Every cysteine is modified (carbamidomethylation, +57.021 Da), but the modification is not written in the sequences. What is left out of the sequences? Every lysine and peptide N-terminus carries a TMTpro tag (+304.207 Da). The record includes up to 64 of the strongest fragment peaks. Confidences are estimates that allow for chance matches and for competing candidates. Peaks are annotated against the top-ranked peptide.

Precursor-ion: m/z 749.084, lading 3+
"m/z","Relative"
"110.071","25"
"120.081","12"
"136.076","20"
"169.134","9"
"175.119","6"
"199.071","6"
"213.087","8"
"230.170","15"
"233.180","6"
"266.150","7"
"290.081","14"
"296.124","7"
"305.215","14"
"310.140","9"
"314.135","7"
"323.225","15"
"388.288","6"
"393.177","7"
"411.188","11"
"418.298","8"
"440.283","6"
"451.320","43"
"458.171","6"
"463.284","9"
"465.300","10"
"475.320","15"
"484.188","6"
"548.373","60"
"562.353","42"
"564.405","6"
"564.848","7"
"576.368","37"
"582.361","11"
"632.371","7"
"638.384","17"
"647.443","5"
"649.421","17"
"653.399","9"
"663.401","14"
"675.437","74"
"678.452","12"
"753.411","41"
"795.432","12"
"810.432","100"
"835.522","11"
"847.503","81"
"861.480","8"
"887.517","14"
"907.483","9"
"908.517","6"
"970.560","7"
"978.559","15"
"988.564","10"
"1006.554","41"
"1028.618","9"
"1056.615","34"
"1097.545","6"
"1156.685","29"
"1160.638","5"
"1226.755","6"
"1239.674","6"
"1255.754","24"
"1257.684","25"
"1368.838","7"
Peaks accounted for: PPA internal (266.150) | PDT-H2O internal (296.124) | intact tag (305.215) | PPD internal (310.140) | PDT internal (314.135) | PDTP internal (411.188) | y1 (451.320) | b2 (463.284) | a3 (548.373) | b3 (576.368) | y2 (582.361) | a4 (647.443) | y3 (653.399) | b4 (675.437) | y5 (847.503) | b6 (887.517) | b7-H2O (970.560) | b7 (988.564) | y8 (1160.638) | y9-H2O (1239.674) | y9 (1257.684)
ID: SALVPDTPPDTPPAMK - 0.99
Modifications: only the fixed ones
Molecular formula: C88[13C]14H167N19[15N]4O30S
Calculated monoisotopic mass: 2244.2321 Da
Matched intensity: 40%
From protein: MAP7 domain-containing protein 1 (Map7d1, A0A8I5ZM56)
Protein's organism: Rattus norvegicus
Precursor neutral mass: 2244.230 Da
Specificity: one end was not made by the enzyme

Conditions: Sample species: Rattus norvegicus. Sample conditions: material: hippocampus; time: young adult (8 weeks old at start); tmt mix: ethanol gavage and water gavage rats; fraction: 1. Cleaved with trypsin. Instrument | Q Exactive HF.